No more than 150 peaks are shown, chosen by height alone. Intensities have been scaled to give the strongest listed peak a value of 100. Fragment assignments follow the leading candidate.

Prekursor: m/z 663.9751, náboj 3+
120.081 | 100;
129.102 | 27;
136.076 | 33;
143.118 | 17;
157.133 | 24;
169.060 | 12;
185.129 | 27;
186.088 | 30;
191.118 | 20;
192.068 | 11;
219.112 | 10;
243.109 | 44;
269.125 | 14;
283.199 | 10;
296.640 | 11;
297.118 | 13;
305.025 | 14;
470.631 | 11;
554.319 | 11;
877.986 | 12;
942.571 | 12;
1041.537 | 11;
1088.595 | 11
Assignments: 243.11 [y3^2], 120.08 [b2-H2O^2], 136.08 [imm Y]
Candidate peptides: {"KQDAMSVDAECILTYM[Oxidation]R": "35%", "KQDAM[Oxidation]SVDAECILTYMR": "25%"}
The fragments leave the site open.
Neutral mass: 1988.903 Da

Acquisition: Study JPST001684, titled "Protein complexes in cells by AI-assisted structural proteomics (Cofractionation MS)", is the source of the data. Species sampled: Bacillus subtilis subsp. subtilis str. 168. Sample conditions: strain: 168. The sample was digested using trypsin. The peptides were measured on Q Exactive.